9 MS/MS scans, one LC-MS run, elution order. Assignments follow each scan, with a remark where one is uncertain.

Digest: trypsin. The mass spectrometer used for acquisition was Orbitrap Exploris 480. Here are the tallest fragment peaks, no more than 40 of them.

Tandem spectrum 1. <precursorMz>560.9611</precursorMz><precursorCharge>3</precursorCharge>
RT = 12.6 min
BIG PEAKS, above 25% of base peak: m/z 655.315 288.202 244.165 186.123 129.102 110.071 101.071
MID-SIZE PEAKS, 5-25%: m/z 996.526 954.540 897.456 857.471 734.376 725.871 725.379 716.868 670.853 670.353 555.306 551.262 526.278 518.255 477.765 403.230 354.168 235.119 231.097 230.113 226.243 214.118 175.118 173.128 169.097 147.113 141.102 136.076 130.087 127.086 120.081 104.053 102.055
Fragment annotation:
| m/z | ion |
|---|---|
| 175.118 | y1 |
| 288.202 | y2 |
| 403.230 | y3 |
| 518.255 | y4 |
| 655.315 | y5 |
| 897.456 | y7 |
| 996.526 | y8 |
| 555.306 | y9²⁺ |
| 670.353 | y11²⁺ |
| 734.376 | y12²⁺ |
| 214.118 | b2 |
| 725.379 | y12-H2O²⁺ |
| 725.871 | y12-NH3²⁺ |
| 186.123 | a2 |
| 230.113 | internal QT |
| 231.097 | internal TE |
| 101.071 | immonium Q |
| 102.055 | immonium E |
| 110.071 | immonium H |
| 670.853 | y11²⁺ 13C |
Peptide candidates:
  NVQTEIVNKHN[+0.9840]DLR (near certain)
Modified residues: deamidation on N11

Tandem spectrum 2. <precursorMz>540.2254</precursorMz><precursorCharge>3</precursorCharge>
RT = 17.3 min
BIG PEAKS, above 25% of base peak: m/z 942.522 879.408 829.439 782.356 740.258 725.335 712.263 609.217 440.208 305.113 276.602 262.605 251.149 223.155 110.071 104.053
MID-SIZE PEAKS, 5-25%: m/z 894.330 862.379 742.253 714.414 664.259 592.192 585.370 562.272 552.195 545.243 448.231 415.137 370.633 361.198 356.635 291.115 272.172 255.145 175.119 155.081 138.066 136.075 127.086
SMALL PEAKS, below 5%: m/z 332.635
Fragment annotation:
| m/z | ion |
|---|---|
| 175.119 | y1 |
| 361.198 | y2 |
| 448.231 | y3 |
| 562.272 | y4 |
| 725.335 | y5 |
| 782.356 | y6 |
| 879.408 | y7 |
| 440.208 | y7²⁺ |
| 415.137 | b3 |
| 552.195 | b4 |
| 276.602 | b4²⁺ |
| 609.217 | b5 |
| 305.113 | b5²⁺ |
| 740.258 | b6 |
| 370.633 | b6²⁺ |
| 894.330 | b8 |
| 545.243 | y4-NH3 |
| 862.379 | y7-NH3 |
| 592.192 | b5-NH3 |
| 712.263 | a6 |
| 127.086 | internal PG-CO |
| 155.081 | internal PG |
| 104.053 | immonium M |
| 110.071 | immonium H |
| 136.075 | immonium Y |
Peptide candidates:
  C[+39.9949]RDHGMPGYNSWR (likely)

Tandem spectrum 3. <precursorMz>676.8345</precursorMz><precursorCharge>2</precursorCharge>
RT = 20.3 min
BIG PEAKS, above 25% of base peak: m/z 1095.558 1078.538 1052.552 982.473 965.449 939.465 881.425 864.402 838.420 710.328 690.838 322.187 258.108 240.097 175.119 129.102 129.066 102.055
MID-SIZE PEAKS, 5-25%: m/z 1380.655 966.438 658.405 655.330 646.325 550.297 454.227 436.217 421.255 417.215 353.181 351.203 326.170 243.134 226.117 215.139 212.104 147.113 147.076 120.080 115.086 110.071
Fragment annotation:
| m/z | ion |
|---|---|
| 175.119 | y1 |
| 322.187 | y2 |
| 421.255 | y3 |
| 550.297 | y4 |
| 710.328 | y5 |
| 881.425 | y6 |
| 982.473 | y7 |
| 1095.558 | y8 |
| 258.108 | b2 |
| 864.402 | y6-NH3 |
| 965.449 | y7-NH3 |
| 1078.538 | y8-NH3 |
| 240.097 | b2-H2O |
| 353.181 | b3-H2O |
| 454.227 | b4-H2O |
| 102.055 | a1 |
| 215.139 | internal LT |
| 120.080 | immonium F |
Peptide candidates:
  EQLTK[+43.0058]C[+57.0215]EVFR (very likely)
Modified residues: carbamylation on K5 and carbamidomethylation on C6

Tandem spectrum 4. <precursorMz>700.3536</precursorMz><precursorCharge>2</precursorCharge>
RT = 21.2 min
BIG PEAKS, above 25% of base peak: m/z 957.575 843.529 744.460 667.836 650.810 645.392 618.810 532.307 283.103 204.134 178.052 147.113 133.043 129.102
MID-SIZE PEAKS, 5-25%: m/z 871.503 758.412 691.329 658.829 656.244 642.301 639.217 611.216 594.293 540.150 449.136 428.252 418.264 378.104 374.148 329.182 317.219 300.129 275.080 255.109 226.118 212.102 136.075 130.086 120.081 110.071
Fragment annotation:
| m/z | ion |
|---|---|
| 147.113 | y1 |
| 204.134 | y2 |
| 317.219 | y3 |
| 418.264 | y4 |
| 532.307 | y5 |
| 645.392 | y6 |
| 744.460 | y7 |
| 843.529 | y8 |
| 957.575 | y9 |
| 283.103 | b4 |
| 656.244 | b7 |
| 129.102 | y1-H2O |
| 130.086 | y1-NH3 |
| 540.150 | b6-NH3 |
| 639.217 | b7-NH3 |
| 255.109 | a4 |
| 275.080 | internal C[+57.0215]N |
| 329.182 | internal INT |
| 374.148 | internal C[+57.0215]NV |
| 428.252 | internal VINT |
| 133.043 | immonium C(cam) |
Peptide candidates:
  N[-17.0265]GGAC[+57.0215]NVVINTLGK (toss-up)
  NGGAC[+57.0215]N[-17.0265]VVINTLGK (long shot)

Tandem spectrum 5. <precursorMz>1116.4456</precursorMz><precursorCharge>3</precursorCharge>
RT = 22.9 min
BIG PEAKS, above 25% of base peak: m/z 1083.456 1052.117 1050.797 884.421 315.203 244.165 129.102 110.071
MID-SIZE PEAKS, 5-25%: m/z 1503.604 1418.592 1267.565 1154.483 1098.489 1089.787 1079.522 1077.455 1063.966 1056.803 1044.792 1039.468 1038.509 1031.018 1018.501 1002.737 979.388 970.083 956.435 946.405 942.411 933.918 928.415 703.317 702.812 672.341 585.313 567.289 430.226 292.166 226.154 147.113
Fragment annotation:
| m/z | ion |
|---|---|
| 147.113 | y1 |
| 244.165 | y2 |
| 315.203 | y3 |
| 430.226 | y4 |
| 567.289 | y5 |
| 585.313 | b5 |
| 672.341 | b6 |
| 884.421 | b8 |
| 129.102 | y1-H2O |
| 226.154 | y2-H2O |
| 1154.483 | y10-H3PO4 |
| 1267.565 | y11-H3PO4 |
| 702.812 | y12-H3PO4²⁺ |
| 942.411 | b17-H3PO4²⁺ |
| 1083.456 | prec-H3PO4³⁺ |
| 110.071 | immonium H |
| 703.317 | y12-H3PO4²⁺ 13C |
Peptide candidates:
  RSNVQSPDAT[+79.9663]EEDFTSHIES[+79.9663]EEMHDAPK isolated at M+1 (likely)
  RSNVQSPDATEEDFTS[+79.9663]HIES[+79.9663]EEMHDAPK isolated at M+1 (long shot)
  RSNVQSPDATEEDFT[+79.9663]SHIES[+79.9663]EEMHDAPK isolated at M+1 (long shot)

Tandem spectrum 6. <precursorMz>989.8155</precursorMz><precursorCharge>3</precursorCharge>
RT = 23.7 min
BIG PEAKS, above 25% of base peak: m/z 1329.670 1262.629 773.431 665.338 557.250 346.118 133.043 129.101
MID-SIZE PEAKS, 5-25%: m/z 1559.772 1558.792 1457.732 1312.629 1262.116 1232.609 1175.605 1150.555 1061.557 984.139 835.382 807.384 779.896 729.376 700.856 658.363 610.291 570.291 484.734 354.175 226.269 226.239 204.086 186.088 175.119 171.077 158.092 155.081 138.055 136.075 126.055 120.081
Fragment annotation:
| m/z | ion |
|---|---|
| 773.431 | y6 |
| 1061.557 | y8 |
| 1175.605 | y9 |
| 1232.609 | y10 |
| 1329.670 | y11 |
| 665.338 | y11²⁺ |
| 700.856 | y12²⁺ |
| 1457.732 | y13 |
| 729.376 | y13²⁺ |
| 1558.792 | y14 |
| 779.896 | y14²⁺ |
| 1262.116 | y22²⁺ |
| 186.088 | b2 |
| 346.118 | b3 |
| 835.382 | b7 |
| 1150.555 | b10 |
| 658.363 | y5-H2O |
| 1312.629 | y11-NH3 |
| 158.092 | a2 |
| 807.384 | a7 |
| 984.139 | prec-NH3³⁺ |
| 155.081 | internal PG |
| 557.250 | internal PGNC[+57.0215]K |
| 120.081 | immonium F |
| 133.043 | immonium C(cam) |
Peptide candidates:
  NAC[+57.0215]VDKFTTLC[+57.0215]VTGAPGNC[+57.0215]KPW[+15.9949]SLRV (toss-up)
  NAC[+57.0215]VDKFTTLC[+57.0215]VTGAPGNC[+57.0215]KP[+15.9949]WSLRV (long shot)

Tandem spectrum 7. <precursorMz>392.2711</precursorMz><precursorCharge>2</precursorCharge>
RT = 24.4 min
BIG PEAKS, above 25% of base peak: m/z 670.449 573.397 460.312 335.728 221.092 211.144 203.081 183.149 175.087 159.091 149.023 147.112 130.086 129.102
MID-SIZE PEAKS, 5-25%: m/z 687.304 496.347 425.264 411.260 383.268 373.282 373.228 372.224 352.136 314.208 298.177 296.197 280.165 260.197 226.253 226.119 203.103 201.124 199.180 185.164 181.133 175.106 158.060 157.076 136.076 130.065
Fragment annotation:
| m/z | ion |
|---|---|
| 147.112 | y1 |
| 260.197 | y2 |
| 373.282 | y3 |
| 460.312 | y4 |
| 573.397 | y5 |
| 670.449 | y6 |
| 335.728 | y6²⁺ |
| 211.144 | b2 |
| 411.260 | b4 |
| 129.102 | y1-H2O |
| 130.086 | y1-NH3 |
| 183.149 | a2 |
| 383.268 | prec-H2O²⁺ |
| 201.124 | internal LS |
| 280.165 | internal PLS-H2O |
| 296.197 | internal LSI-H2O |
| 298.177 | internal PLS |
| 314.208 | internal LSI |
Peptide candidates:
  LPLSILK (near certain)
Modified residues: none

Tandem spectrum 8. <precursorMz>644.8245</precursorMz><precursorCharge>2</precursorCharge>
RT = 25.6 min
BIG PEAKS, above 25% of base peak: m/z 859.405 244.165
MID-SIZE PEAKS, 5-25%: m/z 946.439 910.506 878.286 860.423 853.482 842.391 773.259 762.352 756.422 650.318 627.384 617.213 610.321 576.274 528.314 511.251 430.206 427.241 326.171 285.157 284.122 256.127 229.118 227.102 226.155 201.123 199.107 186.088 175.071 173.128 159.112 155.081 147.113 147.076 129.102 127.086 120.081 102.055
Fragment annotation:
| m/z | ion |
|---|---|
| 576.274 | y5 |
| 762.352 | y6 |
| 859.405 | y7 |
| 430.206 | y7²⁺ |
| 946.439 | y8 |
| 229.118 | b2 |
| 201.123 | a2 |
| 102.055 | immonium E |
Peptide candidates:
  LDLSPWASREN isolated at M+1 (near certain)
Modified residues: none

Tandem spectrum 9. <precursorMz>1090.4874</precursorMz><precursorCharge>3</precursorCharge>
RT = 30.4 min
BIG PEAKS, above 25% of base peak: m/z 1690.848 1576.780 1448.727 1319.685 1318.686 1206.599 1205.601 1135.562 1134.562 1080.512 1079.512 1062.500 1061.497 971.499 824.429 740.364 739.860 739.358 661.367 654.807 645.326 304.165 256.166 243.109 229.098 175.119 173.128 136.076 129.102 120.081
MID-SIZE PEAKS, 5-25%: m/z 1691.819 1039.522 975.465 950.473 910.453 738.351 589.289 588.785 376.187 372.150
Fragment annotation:
| m/z | ion |
|---|---|
| 645.326 | y5 |
| 1039.522 | y9 |
| 256.166 | b3 |
| 129.102 | a2 |
| 120.081 | immonium F |
| 136.076 | immonium Y |
Peptide candidates:
  VGVFLDYESGDIFFYN[+0.9840]M[+15.9949]TDGSHIYTFSK (toss-up)
  VGVFLDYESGDIFFYNM[+15.9949]TDGSHIYTFSK isolated at M+1 (long shot)